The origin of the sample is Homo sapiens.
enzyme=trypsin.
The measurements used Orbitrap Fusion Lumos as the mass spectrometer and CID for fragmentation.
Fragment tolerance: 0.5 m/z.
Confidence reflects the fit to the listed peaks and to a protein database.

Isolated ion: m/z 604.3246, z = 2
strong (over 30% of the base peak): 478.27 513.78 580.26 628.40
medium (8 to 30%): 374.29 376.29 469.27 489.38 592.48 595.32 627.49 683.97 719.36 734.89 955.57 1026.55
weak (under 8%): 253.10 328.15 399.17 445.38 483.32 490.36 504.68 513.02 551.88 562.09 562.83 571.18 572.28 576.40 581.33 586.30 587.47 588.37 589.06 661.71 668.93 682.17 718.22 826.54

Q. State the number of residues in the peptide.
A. 9 residues in total.

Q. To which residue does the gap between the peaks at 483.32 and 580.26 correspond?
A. It works out to 96.94, which fits proline (P) (residue mass 97.05).

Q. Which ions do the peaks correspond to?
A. y2 = 253.10 | y4 = 483.32 | y5 = 580.26 | y5+i = 581.33 | precursor-18(2+) = 595.32 | b4 = 628.40 | b6 = 826.54 | b7 = 955.57 | b8 = 1026.55

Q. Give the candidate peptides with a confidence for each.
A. [+229.1629]-DLGLPTEAY
Estimated confidence: confident

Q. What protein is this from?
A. 26S proteasome non-ATPase regulatory subunit 7 (PSMD7, P51665), residues 130 to 138.